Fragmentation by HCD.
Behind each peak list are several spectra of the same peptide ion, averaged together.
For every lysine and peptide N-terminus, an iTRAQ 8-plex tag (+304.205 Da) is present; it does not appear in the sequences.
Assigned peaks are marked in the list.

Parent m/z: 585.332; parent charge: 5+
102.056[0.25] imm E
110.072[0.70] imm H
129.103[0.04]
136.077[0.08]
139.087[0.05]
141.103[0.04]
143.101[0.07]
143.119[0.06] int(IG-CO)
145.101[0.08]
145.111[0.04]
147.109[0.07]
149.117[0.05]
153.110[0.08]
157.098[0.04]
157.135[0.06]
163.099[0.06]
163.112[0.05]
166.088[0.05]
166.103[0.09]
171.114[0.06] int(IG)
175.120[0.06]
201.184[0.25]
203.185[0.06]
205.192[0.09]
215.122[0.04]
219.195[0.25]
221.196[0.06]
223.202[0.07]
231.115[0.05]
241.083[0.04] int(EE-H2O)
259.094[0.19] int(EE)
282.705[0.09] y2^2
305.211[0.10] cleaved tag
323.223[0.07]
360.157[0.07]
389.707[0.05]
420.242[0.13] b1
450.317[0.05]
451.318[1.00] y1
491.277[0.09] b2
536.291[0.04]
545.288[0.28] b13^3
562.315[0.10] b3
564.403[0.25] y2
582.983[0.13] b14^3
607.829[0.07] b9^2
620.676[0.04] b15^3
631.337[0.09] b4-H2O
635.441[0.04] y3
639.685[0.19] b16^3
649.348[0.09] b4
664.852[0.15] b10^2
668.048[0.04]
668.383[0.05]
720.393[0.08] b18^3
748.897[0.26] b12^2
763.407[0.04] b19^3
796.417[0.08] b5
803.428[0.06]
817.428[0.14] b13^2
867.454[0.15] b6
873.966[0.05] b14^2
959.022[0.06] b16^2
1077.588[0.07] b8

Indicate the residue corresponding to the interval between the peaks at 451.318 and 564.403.
Spacing 113.085 -> leucine or isoleucine (L/I), residue mass 113.084.

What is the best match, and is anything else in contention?
DAASFAPLHNPAHLIGIEEALK (99%)

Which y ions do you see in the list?
y1, y2 and y3.

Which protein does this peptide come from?
Acetate kinase (ackA, P0A6A3), residues 115 to 136.

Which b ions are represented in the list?
b1, b2, b3, b4, b5, b6, b8, b9, b10, b12, b13, b14, b15, b16, b18 and b19.